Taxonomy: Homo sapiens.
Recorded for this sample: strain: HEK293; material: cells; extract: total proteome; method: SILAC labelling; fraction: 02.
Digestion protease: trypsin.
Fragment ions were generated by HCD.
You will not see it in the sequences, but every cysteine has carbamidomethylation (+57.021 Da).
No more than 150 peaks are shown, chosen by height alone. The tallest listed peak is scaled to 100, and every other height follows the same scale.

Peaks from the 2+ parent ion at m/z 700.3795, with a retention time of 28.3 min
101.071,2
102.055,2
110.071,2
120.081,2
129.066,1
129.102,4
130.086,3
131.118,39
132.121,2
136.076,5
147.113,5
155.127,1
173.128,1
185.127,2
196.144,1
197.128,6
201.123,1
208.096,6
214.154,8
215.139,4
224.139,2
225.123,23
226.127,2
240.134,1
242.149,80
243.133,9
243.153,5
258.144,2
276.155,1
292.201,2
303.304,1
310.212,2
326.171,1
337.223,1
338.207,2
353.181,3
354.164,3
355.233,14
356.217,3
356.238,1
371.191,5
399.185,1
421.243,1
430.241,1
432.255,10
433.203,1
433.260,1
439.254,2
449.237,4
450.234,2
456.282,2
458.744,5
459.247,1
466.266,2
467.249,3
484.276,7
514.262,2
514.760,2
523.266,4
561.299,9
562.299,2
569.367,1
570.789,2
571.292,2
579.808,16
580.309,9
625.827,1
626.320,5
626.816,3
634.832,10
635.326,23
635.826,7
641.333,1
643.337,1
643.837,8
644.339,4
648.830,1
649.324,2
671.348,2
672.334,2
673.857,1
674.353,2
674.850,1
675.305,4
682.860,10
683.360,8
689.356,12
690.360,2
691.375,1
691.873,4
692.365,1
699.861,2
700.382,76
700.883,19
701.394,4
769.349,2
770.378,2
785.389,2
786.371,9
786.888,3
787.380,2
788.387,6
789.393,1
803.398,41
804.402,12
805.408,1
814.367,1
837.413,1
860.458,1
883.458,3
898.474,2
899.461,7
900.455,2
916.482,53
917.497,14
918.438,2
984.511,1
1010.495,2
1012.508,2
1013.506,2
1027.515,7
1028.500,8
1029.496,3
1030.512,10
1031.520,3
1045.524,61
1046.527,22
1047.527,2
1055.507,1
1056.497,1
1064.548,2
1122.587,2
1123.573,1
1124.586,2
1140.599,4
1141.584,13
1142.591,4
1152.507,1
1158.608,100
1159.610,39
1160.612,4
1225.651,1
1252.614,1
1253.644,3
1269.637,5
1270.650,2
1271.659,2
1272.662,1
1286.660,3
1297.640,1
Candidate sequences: {"LQLELNQEREK": "confident"}
Modified residues: none
Chemical formula: C59H102N18O21
Calculated mass: 1398.7467 Da
Error: -1.6 ppm
Intensity explained: 80%
Cleavages seen: 10 of 10
Protein match: Rho-associated protein kinase 1 (ROCK1, Q13464)
Species: Homo sapiens
Peak assignments: 1158.608 [y9]; 242.149 [b2]; 700.382 [p^2]; 1045.524 [y8]; 916.482 [y7]; 803.398 [y6]; 1159.610 [y9 13C]; 225.123 [b2-NH3]; 635.326 [y10-NH3^2]; 1046.527 [y8 13C]; 700.883 [p^2 13C]; 579.808 [y9^2]; 355.233 [b3]; 1141.584 [y9-NH3]; 804.402 [y6 13C]; 689.356 [y5]; 432.255 [y3]; 634.832 [y10-H2O^2]; 561.299 [y4]; 243.133 [internal LE]; 786.371 [y6-NH3]; 580.309 [y9^2 13C]; 643.837 [y10^2]; 1028.500 [y8-NH3]; 214.154 [a2]; 484.276 [b4]; 1027.515 [y8-H2O]; 635.826 [y10-NH3^2 13C]; 899.461 [y7-NH3]; 458.744 [y7^2]; 371.191 [internal QLE]; 1269.637 [y10-NH3]; 243.153 [b2 13C]; 147.113 [y1]; 644.339 [y10^2 13C]; 1140.599 [y9-H2O]; 523.266 [y8^2]; 1160.612 [y9 13C2]; 1142.591 [y9-NH3 13C]; 129.102 [y1-H2O]; 215.139 [internal LE-CO]; 1286.660 [y10]; 130.086 [y1-NH3]; 1029.496 [y8-NH3 13C]; 356.217 [internal LEL]; 353.181 [internal QLE-H2O]; 1253.644 [b10]; 467.249 [b4-NH3]; 101.071 [immonium Q]; 1047.527 [y8 13C2]; 690.360 [y5 13C]; 671.348 [y5-H2O]; 787.380 [y6-NH3 13C]; 1270.650 [y10-NH3 13C]; 224.139 [b2-H2O]; 226.127 [b2-NH3 13C]; 258.144 [y2-H2O]; 1271.659 [y10-NH3 13C2]; 562.299 [y4 13C]; 672.334 [y5-NH3]; 898.474 [y7-H2O]; 456.282 [a4]; 466.266 [b4-H2O]; 514.262 [y8-H2O^2]; 102.055 [immonium E]; 338.207 [b3-NH3]; 785.389 [y6-H2O]; 450.234 [y7-NH3^2]; 514.760 [y8-H2O^2 13C]; 337.223 [b3-H2O]; 1225.651 [a10]; 459.247 [y7^2 13C]; 1272.662 [y10-NH3 13C3]; 691.375 [p-H2O^2]; 276.155 [y2]; 805.408 [y6 13C2]; 356.238 [b3 13C]; 433.260 [y3 13C]